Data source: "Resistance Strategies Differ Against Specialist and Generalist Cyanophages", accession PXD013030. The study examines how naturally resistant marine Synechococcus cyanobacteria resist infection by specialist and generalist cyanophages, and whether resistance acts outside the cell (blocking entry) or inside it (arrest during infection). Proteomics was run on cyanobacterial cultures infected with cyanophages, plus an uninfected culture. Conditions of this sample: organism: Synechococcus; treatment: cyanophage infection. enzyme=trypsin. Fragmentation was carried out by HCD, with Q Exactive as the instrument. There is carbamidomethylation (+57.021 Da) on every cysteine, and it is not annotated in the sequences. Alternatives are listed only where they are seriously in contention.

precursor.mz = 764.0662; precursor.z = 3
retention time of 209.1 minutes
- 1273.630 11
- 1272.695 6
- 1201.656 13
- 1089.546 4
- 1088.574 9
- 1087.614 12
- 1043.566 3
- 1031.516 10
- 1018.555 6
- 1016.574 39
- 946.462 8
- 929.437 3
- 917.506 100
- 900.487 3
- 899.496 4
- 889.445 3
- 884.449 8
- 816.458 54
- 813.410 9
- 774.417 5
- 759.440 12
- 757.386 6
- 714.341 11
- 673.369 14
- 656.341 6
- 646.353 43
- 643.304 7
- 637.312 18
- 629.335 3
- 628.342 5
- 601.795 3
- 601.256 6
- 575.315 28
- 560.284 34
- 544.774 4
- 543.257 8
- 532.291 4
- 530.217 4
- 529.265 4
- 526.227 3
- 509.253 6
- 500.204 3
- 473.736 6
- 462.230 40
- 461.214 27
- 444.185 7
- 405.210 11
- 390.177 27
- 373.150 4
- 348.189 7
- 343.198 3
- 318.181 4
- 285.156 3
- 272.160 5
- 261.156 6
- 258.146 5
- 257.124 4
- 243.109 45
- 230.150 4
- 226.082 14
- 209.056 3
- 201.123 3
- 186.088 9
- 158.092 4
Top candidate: [Carbamyl]-AQFAVLTNGAANAVTGVSLGGSNK (confidence 0.50); [Carbamyl]-AQFAVLTNGAANATVGVSLGGSNK (confidence 0.15)
The peaks leave doubt about the order of one residue pair.
Measured neutral mass: 2289.177 Da
Peak assignments (first sequence):
226.08 → b(2)-NH3
243.11 → b(2)
257.12 → internal-AAN
258.15 → internal-VTG
261.16 → y(2)
272.16 → internal-AVT
285.16 → internal-NAV
318.18 → internal-FAV
348.19 → y(3)
373.15 → b(3)-NH3
390.18 → b(3)
405.21 → y(4)
444.19 → b(4)-NH3
461.21 → b(4)
462.23 → y(5)
532.29 → a(5)
543.26 → b(5)-NH3
560.28 → b(5)
575.32 → y(6)
656.34 → b(6)-NH3
673.37 → b(6)
757.39 → b(7)-NH3
774.42 → b(7)
1018.56 → y(11)
1088.57 → y(23)^2